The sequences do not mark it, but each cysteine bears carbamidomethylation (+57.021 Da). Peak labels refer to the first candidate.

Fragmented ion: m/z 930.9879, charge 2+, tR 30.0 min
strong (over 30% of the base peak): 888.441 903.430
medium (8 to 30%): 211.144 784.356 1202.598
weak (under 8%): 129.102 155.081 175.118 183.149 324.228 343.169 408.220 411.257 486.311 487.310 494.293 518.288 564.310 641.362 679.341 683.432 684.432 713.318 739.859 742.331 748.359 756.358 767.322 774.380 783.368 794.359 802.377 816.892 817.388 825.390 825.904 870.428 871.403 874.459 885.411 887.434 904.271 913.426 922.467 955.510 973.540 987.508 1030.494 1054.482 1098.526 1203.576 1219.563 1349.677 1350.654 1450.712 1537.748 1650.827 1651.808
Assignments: 518.29 (y4), 888.44 (y8), 987.51 (y9), 1202.60 (y11), 1349.68 (y12), 1450.71 (y13), 1537.75 (y14), 1650.83 (y15), 211.14 (b2), 324.23 (b3), 411.26 (b4), 874.46 (b8), 973.54 (b9), 129.10 (y1-H2O), 870.43 (y8-H2O), 871.40 (y8-NH3), 494.29 (b5-H2O), 641.36 (b6-H2O), 183.15 (a2), 922.47 (parent-NH3(2+))
Peptide call: PLLSTFSQVPGSENEKK - 0.99
Formula: C82H133N21O28
Bond coverage: 8 of 16
Protein's organism: Homo sapiens
Precursor neutral mass: 1859.961 Da
Stretches of unproven order: P1-L2, S7-Q8, P10-E13, N14-K17

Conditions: The sample was obtained from Homo sapiens. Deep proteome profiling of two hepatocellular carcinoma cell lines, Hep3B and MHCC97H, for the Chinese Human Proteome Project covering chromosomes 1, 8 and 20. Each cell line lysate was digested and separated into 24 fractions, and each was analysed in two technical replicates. Recorded for this sample: run type: fraction series; strain: Hep3B; material: cells; health: hepatocellular carcinoma; method: Q Exactive, data-dependent LC-MS/MS; fraction: fraction 15. Fragmentation = HCD.